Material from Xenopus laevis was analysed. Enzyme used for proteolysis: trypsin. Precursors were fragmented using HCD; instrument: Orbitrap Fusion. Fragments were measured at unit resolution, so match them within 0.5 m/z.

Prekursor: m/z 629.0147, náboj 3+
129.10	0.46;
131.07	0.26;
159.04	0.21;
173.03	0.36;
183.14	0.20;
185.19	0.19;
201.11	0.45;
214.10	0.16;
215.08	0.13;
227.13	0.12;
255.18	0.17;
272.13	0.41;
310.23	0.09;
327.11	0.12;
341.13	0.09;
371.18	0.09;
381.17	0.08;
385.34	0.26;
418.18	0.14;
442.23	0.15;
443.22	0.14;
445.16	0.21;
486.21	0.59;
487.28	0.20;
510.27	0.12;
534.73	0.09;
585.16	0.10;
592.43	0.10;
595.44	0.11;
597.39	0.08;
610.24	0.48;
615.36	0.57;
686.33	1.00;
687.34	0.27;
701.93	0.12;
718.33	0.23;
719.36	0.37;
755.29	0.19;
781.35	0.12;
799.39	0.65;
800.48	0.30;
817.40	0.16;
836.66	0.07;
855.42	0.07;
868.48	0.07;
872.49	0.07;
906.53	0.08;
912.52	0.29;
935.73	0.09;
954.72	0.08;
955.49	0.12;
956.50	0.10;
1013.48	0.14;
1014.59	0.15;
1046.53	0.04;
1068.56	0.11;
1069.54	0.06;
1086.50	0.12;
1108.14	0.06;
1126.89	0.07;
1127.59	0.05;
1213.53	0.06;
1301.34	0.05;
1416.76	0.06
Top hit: AEIGVDSSLTLLAETLPR
Match confidence: 0.99
Modifications: none; Chemical formula: C82H141N21O29; Calculated mass: 1884.0204 Da; Bond coverage: 13 of 17; Source protein: TRPM8 channel-associated factor homolog (LOC108711268, A0A1L8GZZ1); Neutral mass: 1884.022 Da
Assigned peaks:
  686.33 y6+
  799.39 y7+
  486.21 y4+
  615.36 y5+
  201.11 b2+
  272.13 y2+
  173.03 a2+
  800.48 y7+ iso1
  912.52 y8+
  687.34 y6+ iso1
  385.34 y3+
  183.14 b2-H2O+
  255.18 y2-NH3+
  442.23 a5+
  1013.48 y9+
  955.49 b10-H2O+
  781.35 y7-H2O+
  1086.50 b11+
  1068.56 b11-H2O+
  585.16 b6+
  956.50 b10-H2O+ iso1
  534.73 b11-H2O++
  371.18 b4+
  597.39 y5-H2O+
  872.49 b9+
  1126.89 y10+
  1213.53 y11+
  1069.54 b11-H2O+ iso1